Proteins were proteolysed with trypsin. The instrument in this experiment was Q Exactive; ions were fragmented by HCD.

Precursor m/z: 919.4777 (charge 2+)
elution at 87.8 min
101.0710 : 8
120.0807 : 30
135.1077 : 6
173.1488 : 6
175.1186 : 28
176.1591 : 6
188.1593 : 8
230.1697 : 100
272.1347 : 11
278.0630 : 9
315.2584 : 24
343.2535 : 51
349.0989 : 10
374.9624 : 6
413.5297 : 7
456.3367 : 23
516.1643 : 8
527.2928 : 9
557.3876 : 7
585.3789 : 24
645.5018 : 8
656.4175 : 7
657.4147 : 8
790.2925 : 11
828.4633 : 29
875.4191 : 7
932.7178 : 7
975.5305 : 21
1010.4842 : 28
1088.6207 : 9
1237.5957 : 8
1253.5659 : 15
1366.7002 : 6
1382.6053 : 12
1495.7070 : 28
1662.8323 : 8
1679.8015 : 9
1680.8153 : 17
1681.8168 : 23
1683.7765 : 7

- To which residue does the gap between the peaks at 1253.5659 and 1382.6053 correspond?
  Measured gap 129.0394 versus residue mass 129.0426: a match to glutamate (E).

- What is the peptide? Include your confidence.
  #1 (tmt)-LLEAGDFIC(mmts)QALNR (confidence 0.99)

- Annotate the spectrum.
  101.0710 -> Imm-Q, 120.0807 -> Imm-F, 175.1186 -> y1, 230.1697 -> tag ion, 272.1347 -> y2-NH3, 278.0630 -> int(C(mmts)Q), 315.2584 -> a1, 343.2535 -> b1, 349.0989 -> int(C(mmts)QA), 456.3367 -> b2, 557.3876 -> a3, 585.3789 -> b3, 656.4175 -> b4, 828.4633 -> b6, 975.5305 -> b7, 1010.4842 -> y8, 1088.6207 -> b8, 1237.5957 -> b9, 1253.5659 -> y11, 1382.6053 -> y12, 1495.7070 -> y13

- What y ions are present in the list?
  y1, y8, y11, y12 and y13.

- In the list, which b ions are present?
  b1, b2, b3, b4, b6, b7, b8 and b9.

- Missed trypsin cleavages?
  Zero missed sites.

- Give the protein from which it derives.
  Hydroxymethylglutaryl-CoA lyase, mitochondrial (GALE, G1T5X6), residues 300 to 313.